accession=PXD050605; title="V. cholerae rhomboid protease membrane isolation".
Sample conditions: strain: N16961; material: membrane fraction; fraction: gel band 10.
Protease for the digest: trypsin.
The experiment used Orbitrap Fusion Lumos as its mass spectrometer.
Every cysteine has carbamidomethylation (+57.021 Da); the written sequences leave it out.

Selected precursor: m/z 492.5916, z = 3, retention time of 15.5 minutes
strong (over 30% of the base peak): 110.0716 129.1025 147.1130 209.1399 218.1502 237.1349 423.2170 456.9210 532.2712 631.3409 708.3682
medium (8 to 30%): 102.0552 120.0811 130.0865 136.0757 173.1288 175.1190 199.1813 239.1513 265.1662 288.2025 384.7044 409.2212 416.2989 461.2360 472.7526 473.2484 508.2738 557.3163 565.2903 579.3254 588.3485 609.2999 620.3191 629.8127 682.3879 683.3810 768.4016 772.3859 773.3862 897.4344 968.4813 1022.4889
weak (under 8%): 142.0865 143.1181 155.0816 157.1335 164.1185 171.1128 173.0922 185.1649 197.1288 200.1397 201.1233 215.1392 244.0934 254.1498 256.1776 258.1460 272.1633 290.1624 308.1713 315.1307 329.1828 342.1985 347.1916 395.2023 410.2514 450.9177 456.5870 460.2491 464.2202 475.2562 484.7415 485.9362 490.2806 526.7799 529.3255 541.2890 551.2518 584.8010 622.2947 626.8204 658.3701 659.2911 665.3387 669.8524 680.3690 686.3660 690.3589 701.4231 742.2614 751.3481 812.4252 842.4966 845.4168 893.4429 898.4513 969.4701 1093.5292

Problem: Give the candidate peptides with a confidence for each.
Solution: HVASIAEHVANEAK
Estimated confidence: confident, 99%

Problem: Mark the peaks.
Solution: imm(E) at 102.0552, imm(H) at 110.0716, y1-H2O at 129.1025, y1-NH3 at 130.0865, internal-VA-CO at 143.1181, y1 at 147.1130, internal-VA at 171.1128, y2-H2O at 200.1397, y2-NH3 at 201.1233, a2 at 209.1399, y2 at 218.1502, b2 at 237.1349, internal-NE at 244.0934, internal-VAS at 258.1460, b6++ at 290.1624, b3 at 308.1713, internal-ANE at 315.1307, y3-H2O at 329.1828, y3 at 347.1916, y7++ at 384.7044, b4 at 395.2023, b8++ at 423.2170, y4 at 461.2360, b9++ at 472.7526, y9++ at 484.7415, b5-H2O at 490.2806, b10++ at 508.2738, y5 at 532.2712, y10++ at 541.2890, b11++ at 565.2903, b6 at 579.3254, y11++ at 584.8010, y12++ at 620.3191, b12++ at 629.8127, y6 at 631.3409, b13++ at 665.3387, y13++ at 669.8524, a7 at 680.3690, b7-H2O at 690.3589, b7 at 708.3682, y7 at 768.4016, b8 at 845.4168, y8 at 897.4344, y9 at 968.4813

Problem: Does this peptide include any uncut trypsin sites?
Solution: None present.

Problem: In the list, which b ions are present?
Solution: b2, b3, b4, b6, b7, b8, b9, b10, b11, b12 and b13.